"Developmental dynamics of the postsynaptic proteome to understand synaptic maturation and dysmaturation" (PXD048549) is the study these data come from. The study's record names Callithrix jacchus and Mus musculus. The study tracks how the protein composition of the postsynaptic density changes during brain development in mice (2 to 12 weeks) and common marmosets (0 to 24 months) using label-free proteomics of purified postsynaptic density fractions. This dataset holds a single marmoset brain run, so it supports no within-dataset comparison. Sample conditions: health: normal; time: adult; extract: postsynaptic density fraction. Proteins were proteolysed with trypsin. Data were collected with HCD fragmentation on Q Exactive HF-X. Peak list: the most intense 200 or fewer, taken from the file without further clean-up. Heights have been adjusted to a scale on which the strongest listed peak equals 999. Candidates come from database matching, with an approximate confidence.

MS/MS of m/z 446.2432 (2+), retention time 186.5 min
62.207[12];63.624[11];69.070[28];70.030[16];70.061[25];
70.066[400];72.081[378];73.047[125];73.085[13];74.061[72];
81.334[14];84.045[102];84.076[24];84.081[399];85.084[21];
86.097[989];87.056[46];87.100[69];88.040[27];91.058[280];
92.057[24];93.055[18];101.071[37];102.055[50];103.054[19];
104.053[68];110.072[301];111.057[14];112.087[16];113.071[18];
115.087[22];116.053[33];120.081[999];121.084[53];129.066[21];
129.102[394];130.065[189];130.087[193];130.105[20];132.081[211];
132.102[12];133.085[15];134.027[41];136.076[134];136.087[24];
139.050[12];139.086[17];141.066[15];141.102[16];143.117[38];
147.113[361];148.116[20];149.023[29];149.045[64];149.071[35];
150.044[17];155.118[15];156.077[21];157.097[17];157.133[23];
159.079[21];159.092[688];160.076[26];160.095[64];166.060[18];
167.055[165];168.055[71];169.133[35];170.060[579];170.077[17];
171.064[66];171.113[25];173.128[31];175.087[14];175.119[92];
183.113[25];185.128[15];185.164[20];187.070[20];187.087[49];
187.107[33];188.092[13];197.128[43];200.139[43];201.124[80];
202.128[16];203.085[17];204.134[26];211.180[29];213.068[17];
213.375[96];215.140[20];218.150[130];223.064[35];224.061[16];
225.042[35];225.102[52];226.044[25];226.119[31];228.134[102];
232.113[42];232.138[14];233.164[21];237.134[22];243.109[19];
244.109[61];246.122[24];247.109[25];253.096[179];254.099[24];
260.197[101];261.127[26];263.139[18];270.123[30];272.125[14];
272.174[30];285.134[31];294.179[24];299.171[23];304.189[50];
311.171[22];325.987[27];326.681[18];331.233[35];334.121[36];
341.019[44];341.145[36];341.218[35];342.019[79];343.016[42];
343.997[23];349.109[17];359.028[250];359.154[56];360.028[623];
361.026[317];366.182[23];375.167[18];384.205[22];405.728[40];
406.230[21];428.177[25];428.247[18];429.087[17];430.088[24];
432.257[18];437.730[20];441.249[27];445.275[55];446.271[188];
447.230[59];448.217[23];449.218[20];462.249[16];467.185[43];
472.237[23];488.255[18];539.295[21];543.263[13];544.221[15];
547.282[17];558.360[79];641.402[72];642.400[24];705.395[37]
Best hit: WM[Oxidation]LNLAK, confident
Modified residues: oxidation on M2
Share of listed intensity explained: 30%
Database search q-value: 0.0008
Species: Callithrix jacchus
Observed mass: 890.472 Da
Residues whose order the peaks leave open: L3-N4
Fragment ions: 147.113: y1 | 218.150: y2 | 331.233: y3 | 558.360: y5 | 705.395: y6 | 334.121: b2 | 129.102: y1-H2O | 130.087: y1-NH3 | 200.139: y2-H2O | 201.124: y2-NH3 | 428.247: y4-NH3 | 270.123: b2-CH4SO | 544.221: b4-NH3 | 437.730: prec-NH3 2+ | 299.171: NLA internal | 341.218: LNL internal | 375.167: M[Oxidation]LN internal | 488.255: M[Oxidation]LNL internal | 84.081: imm. K-NH3 | 86.097: imm. L/I | 87.056: imm. N | 104.053: imm. M | 159.092: imm. W | 85.084: imm. K-NH3 isotope | 87.100: imm. L/I isotope | 130.105: y1-H2O isotope | 148.116: y1 isotope | 160.095: imm. W isotope | 202.128: y2-NH3 isotope